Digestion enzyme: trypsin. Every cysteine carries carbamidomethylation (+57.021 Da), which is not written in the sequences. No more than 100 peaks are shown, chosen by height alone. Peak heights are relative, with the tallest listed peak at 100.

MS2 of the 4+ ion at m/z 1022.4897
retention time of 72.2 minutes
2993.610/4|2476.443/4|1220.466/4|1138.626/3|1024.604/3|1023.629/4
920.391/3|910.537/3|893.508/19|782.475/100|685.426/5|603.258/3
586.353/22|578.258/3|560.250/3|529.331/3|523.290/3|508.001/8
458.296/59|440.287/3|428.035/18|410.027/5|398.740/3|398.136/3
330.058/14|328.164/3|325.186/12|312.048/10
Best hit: YSMPVPMM(ox)NIINGGEHADNNVDIQEFMIQPVGAPTLK
Conf.: less likely, 20%
Other contenders: YSMPVPM(ox)MNIINGGEHADNNVDIQEFMIQPVGAPTLK (less likely, 15%); YSMPVPMMNIINGGEHADNNVDIQEFM(ox)IQPVGAPTLK (less likely, 15%)
Peak annotations under the best match:
ion	m/z
QPV internal	325.186
y4-H2O	440.287
y4	458.296
y5	529.331
b5-H2O	560.250
b5	578.258
y6	586.353
PMM(ox)NI internal	603.258
y7	685.426
y8	782.475
y9-NH3	893.508
y9	910.537